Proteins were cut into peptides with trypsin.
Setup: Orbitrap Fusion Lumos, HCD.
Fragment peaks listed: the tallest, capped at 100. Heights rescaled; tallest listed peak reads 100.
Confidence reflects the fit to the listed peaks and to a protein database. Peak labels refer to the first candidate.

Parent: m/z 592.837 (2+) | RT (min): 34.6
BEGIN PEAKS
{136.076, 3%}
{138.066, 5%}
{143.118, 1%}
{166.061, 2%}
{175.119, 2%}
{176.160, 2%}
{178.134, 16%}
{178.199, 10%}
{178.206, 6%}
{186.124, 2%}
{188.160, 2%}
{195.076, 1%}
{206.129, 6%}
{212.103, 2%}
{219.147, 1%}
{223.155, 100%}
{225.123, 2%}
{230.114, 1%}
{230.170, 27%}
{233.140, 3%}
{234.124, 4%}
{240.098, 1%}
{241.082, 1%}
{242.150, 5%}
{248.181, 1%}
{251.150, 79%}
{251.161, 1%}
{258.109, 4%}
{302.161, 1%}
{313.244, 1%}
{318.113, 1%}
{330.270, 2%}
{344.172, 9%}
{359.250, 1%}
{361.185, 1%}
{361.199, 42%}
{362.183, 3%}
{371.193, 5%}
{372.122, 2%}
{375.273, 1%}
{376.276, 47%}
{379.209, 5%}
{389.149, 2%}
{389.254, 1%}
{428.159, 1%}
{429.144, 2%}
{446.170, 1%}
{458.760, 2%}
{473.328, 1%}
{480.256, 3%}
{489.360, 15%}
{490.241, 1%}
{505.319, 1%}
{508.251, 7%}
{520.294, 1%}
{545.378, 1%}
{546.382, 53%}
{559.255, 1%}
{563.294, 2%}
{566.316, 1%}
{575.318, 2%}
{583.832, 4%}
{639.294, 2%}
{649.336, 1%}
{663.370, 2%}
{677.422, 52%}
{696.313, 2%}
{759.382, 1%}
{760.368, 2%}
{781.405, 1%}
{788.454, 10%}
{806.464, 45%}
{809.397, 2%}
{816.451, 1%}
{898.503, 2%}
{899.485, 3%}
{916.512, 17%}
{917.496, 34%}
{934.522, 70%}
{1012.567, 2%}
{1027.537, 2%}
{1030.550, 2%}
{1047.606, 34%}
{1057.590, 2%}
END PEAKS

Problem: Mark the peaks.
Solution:
- y1, 376.276
- y2, 489.360
- y3, 546.382
- y4, 677.422
- y5, 806.464
- y6, 934.522
- y7, 1047.606
- b2, 251.150
- b3, 379.209
- b4, 508.251
- b5, 639.294
- b6, 696.313
- b7, 809.397
- y1-NH3, 359.250
- y5-H2O, 788.454
- y6-H2O, 916.512
- y6-NH3, 917.496
- y6-H2O^2+, 458.760
- b2-H2O, 233.140
- b3-H2O, 361.199
- b3-NH3, 362.183
- b4-H2O, 490.241
- a2, 223.155
- a4, 480.256
- a7, 781.405
- p-H2O^2+, 583.832
- int. QE-CO, 230.114
- int. QE-H2O, 240.098
- int. LQ, 242.150
- int. QE, 258.109
- int. EMG, 318.113
- int. LQE, 371.193
- int. QEM, 389.149
- int. QEMG, 446.170
- tag ion, 230.170

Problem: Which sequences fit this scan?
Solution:
  HLQEMGLK[TMT6plex] (prob. 99%)